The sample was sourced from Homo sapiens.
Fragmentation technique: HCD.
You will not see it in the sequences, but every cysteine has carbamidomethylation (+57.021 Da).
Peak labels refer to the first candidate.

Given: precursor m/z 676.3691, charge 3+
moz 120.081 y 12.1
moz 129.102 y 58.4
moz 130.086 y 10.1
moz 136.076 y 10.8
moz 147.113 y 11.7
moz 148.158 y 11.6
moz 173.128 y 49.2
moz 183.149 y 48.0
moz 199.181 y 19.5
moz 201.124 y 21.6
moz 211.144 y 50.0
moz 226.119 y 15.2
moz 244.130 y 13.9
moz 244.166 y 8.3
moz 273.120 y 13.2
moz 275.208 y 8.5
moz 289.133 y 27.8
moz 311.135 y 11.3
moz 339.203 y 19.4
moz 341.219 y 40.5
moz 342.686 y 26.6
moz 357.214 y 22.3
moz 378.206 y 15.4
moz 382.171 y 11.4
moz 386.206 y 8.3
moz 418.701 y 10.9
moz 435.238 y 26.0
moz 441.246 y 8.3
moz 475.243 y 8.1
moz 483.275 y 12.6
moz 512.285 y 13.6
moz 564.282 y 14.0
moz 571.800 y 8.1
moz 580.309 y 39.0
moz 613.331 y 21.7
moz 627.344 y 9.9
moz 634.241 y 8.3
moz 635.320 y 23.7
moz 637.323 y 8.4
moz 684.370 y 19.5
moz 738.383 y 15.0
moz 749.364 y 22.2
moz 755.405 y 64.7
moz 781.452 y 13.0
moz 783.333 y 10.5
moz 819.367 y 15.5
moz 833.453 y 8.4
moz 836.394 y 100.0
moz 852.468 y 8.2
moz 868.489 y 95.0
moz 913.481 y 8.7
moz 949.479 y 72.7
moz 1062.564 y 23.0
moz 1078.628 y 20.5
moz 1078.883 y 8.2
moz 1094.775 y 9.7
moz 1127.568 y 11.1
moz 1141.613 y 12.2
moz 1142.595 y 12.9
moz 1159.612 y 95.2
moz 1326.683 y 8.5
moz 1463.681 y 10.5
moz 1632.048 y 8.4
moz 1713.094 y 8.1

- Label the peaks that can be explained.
  147.113 [y1] | 275.208 [y2] | 435.238 [y3] | 564.282 [y4] | 635.320 [y5] | 749.364 [y6] | 836.394 [y7] | 418.701 [y7 2+] | 949.479 [y8] | 475.243 [y8 2+] | 1062.564 [y9] | 1159.612 [y10] | 580.309 [y10 2+] | 244.130 [b2] | 357.214 [b3] | 613.331 [b5] | 684.370 [b6] | 342.686 [b6 2+] | 755.405 [b7] | 378.206 [b7 2+] | 868.489 [b8] | 483.275 [b9 2+] | 1078.628 [b10] | 129.102 [y1-H2O] | 130.086 [y1-NH3] | 819.367 [y7-NH3] | 1141.613 [y10-H2O] | 1142.595 [y10-NH3] | 571.800 [y10-NH3 2+] | 226.119 [b2-H2O] | 339.203 [b3-H2O] | 738.383 [b7-NH3] | 173.128 [internal-LS-CO] | 183.149 [internal-LP-CO] | 201.124 [internal-LS] | 211.144 [internal-LP] | 273.120 [internal-SNA] | 289.133 [internal-CK] | 386.206 [internal-LSNA] | 441.246 [internal-LQQA]

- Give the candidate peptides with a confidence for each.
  {"DKLQQAALPLLSNAECKK": 0.99}

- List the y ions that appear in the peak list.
  y1, y2, y3, y4, y5, y6, y7, y8, y9 and y10.